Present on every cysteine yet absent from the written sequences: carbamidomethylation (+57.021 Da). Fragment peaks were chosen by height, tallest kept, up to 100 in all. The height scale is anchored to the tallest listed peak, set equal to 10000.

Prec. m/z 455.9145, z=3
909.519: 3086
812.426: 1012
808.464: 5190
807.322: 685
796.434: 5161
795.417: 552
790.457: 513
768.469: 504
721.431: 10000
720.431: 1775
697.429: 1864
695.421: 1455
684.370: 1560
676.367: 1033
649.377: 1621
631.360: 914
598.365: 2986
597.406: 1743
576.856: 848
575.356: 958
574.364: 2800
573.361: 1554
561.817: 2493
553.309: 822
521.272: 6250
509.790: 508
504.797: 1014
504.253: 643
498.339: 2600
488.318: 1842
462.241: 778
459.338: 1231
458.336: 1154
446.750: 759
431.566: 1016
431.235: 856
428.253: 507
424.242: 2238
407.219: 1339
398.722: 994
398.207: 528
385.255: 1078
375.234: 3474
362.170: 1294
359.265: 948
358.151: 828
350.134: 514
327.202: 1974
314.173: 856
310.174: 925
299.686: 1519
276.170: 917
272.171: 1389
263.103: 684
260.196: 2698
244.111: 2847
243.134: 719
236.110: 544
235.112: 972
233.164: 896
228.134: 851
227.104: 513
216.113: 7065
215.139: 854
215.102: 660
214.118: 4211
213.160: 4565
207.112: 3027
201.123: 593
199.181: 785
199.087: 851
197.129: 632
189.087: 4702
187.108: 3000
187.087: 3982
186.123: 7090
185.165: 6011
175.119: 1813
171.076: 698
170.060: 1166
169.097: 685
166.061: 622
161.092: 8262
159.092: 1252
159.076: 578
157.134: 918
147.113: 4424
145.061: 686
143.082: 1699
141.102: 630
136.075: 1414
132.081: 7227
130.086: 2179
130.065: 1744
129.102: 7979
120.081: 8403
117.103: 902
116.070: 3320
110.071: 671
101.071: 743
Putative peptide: GWNVIFKPNYK
Reliability: 0.99
Molecular formula: C67H96N16O15
Monoisotopic mass: 1364.7241 Da
Error: -1.8 ppm
Neutral mass: 1364.722 Da
Annotation: 120.081 [Imm-F]; 129.102 [y(1)-H2O]; 216.113 [a(2)]; 521.272 [y(4)]; 796.434 [y(6)]; 147.113 [y(1)]; 909.519 [y(7)]; 244.111 [b(2)]; 561.817 [y(9)++]; 130.086 [y(1)-NH3]; 327.202 [NVI internal]; 136.075 [Imm-Y]; 159.092 [Imm-W]; 504.797 [y(8)++]; 398.722 [y(6)++]; 310.174 [y(2)]; 358.151 [b(3)]; 553.309 [y(9)-NH3++]; 446.750 [y(7)-NH3++]
Further peaks fit a co-eluting peptide: TSFDVVLK (2+, m/z 454.76): 189.087 [b(2)]; 260.196 [y(2)]; 359.265 [y(3)]; 458.336 [y(4)]; 573.361 [y(5)]; 720.431 [y(6)]

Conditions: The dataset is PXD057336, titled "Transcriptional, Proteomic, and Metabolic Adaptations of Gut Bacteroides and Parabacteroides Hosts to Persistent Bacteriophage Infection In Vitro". Peptides were produced with trypsin as the protease. Fragment spectra were generated by HCD and measured on Orbitrap Exploris 480.